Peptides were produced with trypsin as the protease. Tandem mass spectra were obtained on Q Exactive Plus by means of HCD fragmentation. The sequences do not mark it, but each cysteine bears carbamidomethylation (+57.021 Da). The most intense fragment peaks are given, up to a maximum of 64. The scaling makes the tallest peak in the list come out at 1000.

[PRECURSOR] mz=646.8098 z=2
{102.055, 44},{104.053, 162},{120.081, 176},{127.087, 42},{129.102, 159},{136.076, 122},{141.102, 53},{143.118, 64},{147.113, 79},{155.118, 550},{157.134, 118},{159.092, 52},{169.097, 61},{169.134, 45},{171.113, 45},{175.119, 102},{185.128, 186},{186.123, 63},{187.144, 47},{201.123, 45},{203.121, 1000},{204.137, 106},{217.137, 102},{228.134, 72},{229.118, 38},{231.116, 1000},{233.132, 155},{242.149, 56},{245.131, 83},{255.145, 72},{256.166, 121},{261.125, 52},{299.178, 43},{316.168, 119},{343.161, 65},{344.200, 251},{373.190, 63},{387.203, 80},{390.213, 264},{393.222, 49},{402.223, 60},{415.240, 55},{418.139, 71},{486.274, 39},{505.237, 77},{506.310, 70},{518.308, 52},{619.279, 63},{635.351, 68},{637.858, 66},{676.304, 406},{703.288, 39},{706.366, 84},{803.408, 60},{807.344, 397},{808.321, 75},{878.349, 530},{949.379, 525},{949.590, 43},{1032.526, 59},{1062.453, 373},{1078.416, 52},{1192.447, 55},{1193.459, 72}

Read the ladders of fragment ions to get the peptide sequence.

Charge 2+ and m/z 646.8098 put the neutral mass of the precursor at 1291.605 Da.

Start at 19.018 (water plus a proton) and follow the y series from the C-terminus:
y1 147.113: +128.095 = K
y2 204.137: +57.024 = G
y3 390.213: +186.076 = W
y4 505.237: +115.024 = D
y5 619.279: +114.042 = N
y6 676.304: +57.025 = G
y7 807.344: +131.040 = M
Gap between the last y ion and the whole peptide (MH+): 485.27 = an unresolved gap

b series (read from the N-terminus; start 1.007, a proton):
b2 231.116: +230.109 = possibly E + T, or M + V
b3 344.200: +113.084 = L/I
b4 415.240: +71.040 = A
b5 486.274: +71.034 = A

Combined: (230.109 Da)LAAMGNDWGK. These steps give only the mass of each gap. L = Leu or Ile.

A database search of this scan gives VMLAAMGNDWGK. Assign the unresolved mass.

Gap 230.109 -> VM (230.109)
The peptide's calculated mass is 1291.605 Da.

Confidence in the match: 99%
Matched peaks: 147.113 [y1] | 204.137 [y2] | 390.213 [y3] | 505.237 [y4] | 619.279 [y5] | 676.304 [y6] | 807.344 [y7] | 231.116 [b2] | 344.200 [b3] | 415.240 [b4] | 486.274 [b5] | 129.102 [y1-H2O] | 186.123 [y2-H2O] | 373.190 [y3-NH3] | 203.121 [a2] | 157.134 [int(LA-CO)] | 185.128 [int(LA)] | 217.137 [int(ML-CO)] | 245.131 [int(ML)] | 256.166 [int(LAA)] | 316.168 [int(MLA)] | 387.203 [int(MLAA)] | 418.139 [int(MGND)] | 104.053 [Imm-M] | 159.092 [Imm-W]